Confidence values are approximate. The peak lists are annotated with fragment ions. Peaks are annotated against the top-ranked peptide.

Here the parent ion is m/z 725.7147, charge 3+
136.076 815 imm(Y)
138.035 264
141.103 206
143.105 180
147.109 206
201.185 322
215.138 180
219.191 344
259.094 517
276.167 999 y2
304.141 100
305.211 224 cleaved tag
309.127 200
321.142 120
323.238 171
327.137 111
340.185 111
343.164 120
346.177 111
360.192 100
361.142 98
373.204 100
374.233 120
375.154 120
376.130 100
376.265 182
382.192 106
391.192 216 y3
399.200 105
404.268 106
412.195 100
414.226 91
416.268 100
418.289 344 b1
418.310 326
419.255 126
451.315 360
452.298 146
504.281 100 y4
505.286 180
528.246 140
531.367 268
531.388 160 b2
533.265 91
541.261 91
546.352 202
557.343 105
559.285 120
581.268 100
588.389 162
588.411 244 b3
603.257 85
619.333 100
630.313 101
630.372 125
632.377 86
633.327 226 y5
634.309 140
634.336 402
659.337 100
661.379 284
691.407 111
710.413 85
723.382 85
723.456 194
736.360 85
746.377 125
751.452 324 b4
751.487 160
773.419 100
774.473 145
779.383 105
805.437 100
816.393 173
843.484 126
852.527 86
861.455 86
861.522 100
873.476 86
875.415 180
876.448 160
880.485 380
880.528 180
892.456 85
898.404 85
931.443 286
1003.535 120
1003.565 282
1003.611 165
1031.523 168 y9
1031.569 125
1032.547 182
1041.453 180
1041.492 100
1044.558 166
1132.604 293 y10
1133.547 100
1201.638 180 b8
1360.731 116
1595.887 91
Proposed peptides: {"[+304.2054]-LLGYEYTGVELEIDTR": "99%"}
Mods: an iTRAQ 8-plex tag on the N-terminus; Molecular formula: C91[13C]7H155N22[15N]O32; Monoisotopic mass: 2174.1414 Da; Explained intensity: 24%; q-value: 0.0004; Precursor neutral mass: 2174.122 Da

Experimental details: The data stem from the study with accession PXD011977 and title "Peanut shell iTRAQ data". The specimen is from Arachis hypogaea. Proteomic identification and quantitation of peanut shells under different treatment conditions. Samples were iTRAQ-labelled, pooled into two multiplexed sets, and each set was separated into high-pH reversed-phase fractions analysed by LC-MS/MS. Conditions of this sample: run type: fraction series; material: shell; extract: high-pH reversed-phase peptide fraction; itraq channels: mixed treatment conditions. Digested with trypsin. The mass spectrometer used for acquisition was TripleTOF 5600.